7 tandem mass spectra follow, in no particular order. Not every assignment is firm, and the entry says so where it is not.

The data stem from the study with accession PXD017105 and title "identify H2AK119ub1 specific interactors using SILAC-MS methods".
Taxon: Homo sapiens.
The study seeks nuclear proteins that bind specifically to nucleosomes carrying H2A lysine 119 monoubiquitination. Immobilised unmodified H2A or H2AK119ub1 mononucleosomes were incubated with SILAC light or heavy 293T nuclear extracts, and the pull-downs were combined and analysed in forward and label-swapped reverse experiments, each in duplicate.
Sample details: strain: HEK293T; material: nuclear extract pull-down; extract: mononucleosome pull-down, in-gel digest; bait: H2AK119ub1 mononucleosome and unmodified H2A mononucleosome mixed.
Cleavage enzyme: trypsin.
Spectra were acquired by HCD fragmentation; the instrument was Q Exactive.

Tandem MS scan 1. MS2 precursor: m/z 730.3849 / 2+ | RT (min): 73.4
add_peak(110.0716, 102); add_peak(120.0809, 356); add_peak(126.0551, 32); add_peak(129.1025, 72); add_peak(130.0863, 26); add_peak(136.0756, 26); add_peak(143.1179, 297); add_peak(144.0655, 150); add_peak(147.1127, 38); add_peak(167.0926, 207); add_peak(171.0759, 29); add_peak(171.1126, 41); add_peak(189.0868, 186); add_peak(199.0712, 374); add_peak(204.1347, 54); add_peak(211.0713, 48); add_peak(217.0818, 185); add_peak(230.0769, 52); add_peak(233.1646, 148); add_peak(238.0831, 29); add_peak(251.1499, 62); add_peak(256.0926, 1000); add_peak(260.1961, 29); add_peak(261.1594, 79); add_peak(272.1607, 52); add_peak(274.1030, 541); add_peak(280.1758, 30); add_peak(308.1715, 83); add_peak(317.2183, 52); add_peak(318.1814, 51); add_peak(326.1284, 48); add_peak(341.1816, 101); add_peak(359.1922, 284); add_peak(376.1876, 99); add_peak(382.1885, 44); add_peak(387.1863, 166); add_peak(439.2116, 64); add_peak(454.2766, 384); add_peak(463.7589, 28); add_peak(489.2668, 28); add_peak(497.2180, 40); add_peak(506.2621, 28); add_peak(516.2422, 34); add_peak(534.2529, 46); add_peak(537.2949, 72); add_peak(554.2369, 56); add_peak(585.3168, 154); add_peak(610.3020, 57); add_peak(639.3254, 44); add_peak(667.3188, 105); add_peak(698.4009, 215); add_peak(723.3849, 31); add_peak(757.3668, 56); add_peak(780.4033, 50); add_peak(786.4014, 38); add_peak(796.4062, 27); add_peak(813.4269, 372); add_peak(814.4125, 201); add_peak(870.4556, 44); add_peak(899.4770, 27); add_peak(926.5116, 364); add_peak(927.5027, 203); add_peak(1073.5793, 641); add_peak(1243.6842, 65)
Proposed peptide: DTGIFLDLMH(cam)LK
ID confidence: medium
Measured neutral mass: 1458.755 Da
Identified fragments: {"b3-H2O": 256.09, "y8": 1073.58, "b3": 274.10, "y3": 454.28, "b2-H2O": 199.07, "y6": 813.43, "y7": 926.51, "Imm-F": 120.08, "internal GI-CO": 143.12, "a4": 359.19, "y5": 698.40, "a2": 189.09, "b2": 217.08, "b4": 387.19, "y4": 585.32, "internal IF-CO": 233.16, "Imm-H": 110.07, "internal FLD": 376.19, "internal H(cam)L": 308.17, "internal IF": 261.16, "y1-H2O": 129.10, "y8++": 537.29, "y10": 1243.68, "internal LMH(cam)": 439.21, "internal DLMH(cam)": 554.24, "internal TGI": 272.16, "internal GIF": 318.18, "internal MH(cam)": 326.13, "b5": 534.25, "internal GI": 171.11, "y1": 147.11, "b5-H2O": 516.24, "internal H(cam)L-CO": 280.18, "y2": 260.20, "y7++": 463.76, "internal IFLD": 489.27, "a5": 506.26, "y6-NH3": 796.41, "y1-NH3": 130.09}

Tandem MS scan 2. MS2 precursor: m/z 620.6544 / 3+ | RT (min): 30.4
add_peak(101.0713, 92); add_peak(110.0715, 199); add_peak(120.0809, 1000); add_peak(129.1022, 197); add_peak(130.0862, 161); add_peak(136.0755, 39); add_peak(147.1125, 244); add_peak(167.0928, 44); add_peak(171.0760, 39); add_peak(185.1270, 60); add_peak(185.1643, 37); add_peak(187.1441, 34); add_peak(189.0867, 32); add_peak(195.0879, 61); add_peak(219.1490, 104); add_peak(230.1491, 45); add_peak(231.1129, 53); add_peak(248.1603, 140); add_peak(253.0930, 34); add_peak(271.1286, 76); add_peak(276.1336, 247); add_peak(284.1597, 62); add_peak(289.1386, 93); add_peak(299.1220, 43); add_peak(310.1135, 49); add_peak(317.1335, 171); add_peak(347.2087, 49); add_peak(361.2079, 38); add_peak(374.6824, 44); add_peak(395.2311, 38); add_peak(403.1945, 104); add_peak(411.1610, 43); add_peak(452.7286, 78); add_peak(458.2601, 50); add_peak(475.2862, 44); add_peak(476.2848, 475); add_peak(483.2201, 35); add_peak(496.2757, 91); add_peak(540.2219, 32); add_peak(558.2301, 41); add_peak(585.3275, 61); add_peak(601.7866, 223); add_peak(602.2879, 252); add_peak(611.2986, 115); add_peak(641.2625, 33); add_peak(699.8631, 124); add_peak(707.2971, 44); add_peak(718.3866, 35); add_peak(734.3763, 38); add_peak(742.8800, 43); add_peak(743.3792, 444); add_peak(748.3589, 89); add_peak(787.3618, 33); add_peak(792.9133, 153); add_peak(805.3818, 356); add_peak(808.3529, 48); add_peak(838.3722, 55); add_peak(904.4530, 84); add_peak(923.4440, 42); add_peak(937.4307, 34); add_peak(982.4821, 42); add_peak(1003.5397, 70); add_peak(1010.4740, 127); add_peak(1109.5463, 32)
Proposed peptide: AGFVSGGDR(+10)PLTSEPPPR(+10)
ID confidence: fairly high
Measured neutral mass: 1858.941 Da
Identified fragments: {"Imm-F": 120.08, "y4": 476.28, "y14++": 743.38, "b3": 276.13, "y15++": 792.91, "y13++": 699.86, "a2": 101.07, "y9": 1003.54, "y10++": 585.33, "y1": 185.13, "y14-H2O++": 734.38, "b10-NH3": 937.43}

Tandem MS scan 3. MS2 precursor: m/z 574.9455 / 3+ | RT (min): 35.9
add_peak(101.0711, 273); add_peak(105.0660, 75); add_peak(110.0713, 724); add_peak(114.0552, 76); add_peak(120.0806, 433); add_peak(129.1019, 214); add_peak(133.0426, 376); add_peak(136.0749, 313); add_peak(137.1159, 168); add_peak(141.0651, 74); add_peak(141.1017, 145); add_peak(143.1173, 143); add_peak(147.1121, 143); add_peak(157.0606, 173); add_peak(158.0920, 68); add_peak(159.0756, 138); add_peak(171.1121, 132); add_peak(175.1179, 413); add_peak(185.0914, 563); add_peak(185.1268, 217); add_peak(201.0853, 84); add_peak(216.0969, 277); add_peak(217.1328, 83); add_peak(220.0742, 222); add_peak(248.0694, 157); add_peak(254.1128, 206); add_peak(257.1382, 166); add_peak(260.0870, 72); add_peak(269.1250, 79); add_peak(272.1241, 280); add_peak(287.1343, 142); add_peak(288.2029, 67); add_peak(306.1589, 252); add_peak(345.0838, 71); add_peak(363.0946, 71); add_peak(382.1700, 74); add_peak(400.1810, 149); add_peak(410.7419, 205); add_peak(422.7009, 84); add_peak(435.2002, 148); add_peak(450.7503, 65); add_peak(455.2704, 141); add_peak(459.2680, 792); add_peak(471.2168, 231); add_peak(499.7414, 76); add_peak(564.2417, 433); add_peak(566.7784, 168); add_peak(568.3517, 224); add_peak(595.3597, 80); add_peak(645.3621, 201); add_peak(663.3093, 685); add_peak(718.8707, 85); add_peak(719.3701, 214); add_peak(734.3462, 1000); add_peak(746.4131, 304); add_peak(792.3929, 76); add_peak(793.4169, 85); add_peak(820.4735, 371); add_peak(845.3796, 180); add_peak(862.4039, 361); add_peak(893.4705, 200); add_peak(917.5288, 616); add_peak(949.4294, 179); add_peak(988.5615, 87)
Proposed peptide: C(cam)SDSDGLAPPQH(cam)LIR
ID confidence: medium
Measured neutral mass: 1721.815 Da
Identified fragments: {"y7++": 459.27, "Imm-H": 110.07, "y7": 917.53, "y1": 175.12, "a1": 133.04, "y6": 820.47, "Imm-Q": 101.07, "a2": 220.07, "y6++": 410.74, "b2": 248.07, "y8": 988.56, "y4": 595.36, "internal SDG": 260.09, "b3-H2O": 345.08, "b3": 363.09, "y1-NH3": 158.09, "y2": 288.20, "y7-NH3++": 450.75}

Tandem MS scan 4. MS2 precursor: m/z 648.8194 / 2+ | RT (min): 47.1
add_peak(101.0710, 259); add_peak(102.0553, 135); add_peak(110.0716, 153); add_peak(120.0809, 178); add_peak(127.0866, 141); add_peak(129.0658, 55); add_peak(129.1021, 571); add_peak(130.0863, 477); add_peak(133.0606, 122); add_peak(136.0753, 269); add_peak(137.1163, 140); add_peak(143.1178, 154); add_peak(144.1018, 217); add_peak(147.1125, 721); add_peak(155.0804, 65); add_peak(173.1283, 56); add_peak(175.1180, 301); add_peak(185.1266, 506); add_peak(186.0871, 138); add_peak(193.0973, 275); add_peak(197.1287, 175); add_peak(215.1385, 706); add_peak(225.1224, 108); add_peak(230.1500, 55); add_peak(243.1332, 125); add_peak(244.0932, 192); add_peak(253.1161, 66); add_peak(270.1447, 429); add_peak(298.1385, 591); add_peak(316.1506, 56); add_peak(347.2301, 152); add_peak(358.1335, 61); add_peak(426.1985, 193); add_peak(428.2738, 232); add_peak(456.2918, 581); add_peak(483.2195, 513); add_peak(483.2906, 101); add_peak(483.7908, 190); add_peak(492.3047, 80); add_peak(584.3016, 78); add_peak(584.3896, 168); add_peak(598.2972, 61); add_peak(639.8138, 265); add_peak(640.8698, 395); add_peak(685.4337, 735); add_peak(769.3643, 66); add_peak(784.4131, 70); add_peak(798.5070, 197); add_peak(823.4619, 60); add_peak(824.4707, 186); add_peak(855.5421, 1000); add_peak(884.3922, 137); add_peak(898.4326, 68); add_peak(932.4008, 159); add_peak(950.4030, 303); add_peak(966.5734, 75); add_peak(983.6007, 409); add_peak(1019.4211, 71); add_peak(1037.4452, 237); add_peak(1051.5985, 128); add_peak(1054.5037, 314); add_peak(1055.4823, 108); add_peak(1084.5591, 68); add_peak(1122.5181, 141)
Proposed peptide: ELGLDEGVDSLK with a sodium ion in place of a proton (+21.982 Da) (unlocalised)
ID confidence: fairly high
Measured neutral mass: 1295.624 Da
Identified fragments: {"y1": 147.11, "a2": 215.14, "internal DSL-H2O": 298.14, "y1-H2O": 129.10, "y1-NH3": 130.09, "y10": 1054.50, "b9": 950.40, "p-H2O++": 639.81, "b10": 1037.45, "b9-H2O": 932.40, "y3": 347.23, "y8": 884.39, "a1": 102.06, "b2": 243.13, "b2-H2O": 225.12, "y11++": 584.30, "b10-H2O": 1019.42, "y7": 769.36, "internal DSL": 316.15}

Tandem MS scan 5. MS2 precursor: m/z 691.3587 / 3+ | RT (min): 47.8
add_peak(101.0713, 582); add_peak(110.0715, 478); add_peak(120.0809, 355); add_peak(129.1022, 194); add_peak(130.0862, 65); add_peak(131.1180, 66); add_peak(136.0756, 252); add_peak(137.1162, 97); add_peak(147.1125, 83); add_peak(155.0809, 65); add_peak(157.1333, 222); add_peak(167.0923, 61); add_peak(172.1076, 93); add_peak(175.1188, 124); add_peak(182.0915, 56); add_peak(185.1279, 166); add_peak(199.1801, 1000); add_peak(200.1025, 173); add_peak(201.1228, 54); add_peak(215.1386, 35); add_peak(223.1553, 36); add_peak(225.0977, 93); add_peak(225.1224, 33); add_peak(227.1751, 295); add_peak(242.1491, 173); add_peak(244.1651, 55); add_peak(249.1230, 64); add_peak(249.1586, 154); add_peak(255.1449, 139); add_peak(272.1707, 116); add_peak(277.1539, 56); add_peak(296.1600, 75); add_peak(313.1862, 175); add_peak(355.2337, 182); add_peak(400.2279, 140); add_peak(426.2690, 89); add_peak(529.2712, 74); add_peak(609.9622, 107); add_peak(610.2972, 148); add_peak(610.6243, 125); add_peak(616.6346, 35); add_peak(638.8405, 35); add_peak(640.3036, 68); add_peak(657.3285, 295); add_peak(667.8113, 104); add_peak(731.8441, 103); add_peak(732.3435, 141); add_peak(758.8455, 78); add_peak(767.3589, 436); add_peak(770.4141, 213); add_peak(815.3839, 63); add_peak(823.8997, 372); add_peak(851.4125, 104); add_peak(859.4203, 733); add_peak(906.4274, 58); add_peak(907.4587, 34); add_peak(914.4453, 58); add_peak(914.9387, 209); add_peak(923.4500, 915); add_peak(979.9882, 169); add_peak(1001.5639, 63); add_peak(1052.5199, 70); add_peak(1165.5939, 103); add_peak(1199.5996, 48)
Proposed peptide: unidentified
Measured neutral mass: 2071.054 Da

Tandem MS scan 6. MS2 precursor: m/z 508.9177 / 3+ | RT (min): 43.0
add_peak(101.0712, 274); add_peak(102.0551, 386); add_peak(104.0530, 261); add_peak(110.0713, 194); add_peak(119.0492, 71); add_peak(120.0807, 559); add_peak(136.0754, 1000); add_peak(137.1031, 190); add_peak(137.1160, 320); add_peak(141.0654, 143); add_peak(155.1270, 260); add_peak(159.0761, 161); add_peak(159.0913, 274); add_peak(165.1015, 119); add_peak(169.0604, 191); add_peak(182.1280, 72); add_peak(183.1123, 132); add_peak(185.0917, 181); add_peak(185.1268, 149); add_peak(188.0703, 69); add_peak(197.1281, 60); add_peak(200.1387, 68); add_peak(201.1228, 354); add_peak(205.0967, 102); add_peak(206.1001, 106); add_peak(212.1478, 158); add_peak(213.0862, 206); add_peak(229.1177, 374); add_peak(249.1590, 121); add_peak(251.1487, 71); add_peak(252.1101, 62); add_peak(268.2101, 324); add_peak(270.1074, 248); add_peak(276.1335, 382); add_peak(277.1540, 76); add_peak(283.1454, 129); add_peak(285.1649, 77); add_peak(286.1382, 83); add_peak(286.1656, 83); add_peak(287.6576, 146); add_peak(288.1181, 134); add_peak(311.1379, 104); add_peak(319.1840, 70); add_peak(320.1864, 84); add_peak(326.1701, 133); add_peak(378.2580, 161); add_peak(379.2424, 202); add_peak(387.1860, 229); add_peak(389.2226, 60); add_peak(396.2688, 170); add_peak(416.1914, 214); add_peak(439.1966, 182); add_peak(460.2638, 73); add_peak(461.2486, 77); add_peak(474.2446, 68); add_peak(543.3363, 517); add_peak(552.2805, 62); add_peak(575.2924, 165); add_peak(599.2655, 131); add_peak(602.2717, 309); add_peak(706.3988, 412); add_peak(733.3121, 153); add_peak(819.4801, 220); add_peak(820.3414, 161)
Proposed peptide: QVLHNLSMWC(cam)AR(+10)
ID confidence: medium
Measured neutral mass: 1523.731 Da
Identified fragments: {"y4": 602.27, "a1": 101.07, "Imm-W": 159.09, "Imm-M": 104.05, "y3": 416.19, "Imm-H": 110.07, "b5-NH3": 575.29, "y6": 820.34, "y5": 733.31, "y1": 185.13, "b5-H2O++": 287.66, "b4-NH3": 461.25, "b4-H2O": 460.26, "a2": 200.14}

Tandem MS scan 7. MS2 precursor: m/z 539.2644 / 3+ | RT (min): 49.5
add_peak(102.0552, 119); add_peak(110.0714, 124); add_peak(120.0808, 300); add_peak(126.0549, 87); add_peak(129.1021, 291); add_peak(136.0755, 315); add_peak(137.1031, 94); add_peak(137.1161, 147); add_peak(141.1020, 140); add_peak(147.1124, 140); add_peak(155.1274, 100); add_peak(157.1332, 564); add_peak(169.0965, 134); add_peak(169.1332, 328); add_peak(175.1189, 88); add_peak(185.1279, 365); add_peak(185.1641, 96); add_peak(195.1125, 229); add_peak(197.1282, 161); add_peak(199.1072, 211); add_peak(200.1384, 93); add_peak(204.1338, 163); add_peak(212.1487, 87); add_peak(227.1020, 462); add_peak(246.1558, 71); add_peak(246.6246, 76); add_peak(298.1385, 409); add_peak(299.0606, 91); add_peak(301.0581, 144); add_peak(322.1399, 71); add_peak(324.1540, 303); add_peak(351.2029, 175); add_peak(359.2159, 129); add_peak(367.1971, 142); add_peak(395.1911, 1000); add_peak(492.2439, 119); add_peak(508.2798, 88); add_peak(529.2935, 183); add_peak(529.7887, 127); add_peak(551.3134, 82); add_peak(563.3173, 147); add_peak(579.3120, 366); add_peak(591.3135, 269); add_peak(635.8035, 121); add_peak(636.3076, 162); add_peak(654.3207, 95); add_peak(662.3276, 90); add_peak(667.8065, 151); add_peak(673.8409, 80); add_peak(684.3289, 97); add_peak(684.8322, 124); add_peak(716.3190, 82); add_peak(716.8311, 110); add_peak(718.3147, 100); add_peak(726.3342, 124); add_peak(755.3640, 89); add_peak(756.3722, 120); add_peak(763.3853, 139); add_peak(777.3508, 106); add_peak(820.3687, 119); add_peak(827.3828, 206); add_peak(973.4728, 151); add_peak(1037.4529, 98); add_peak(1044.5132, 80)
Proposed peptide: no peptide assigned
Measured neutral mass: 1614.771 Da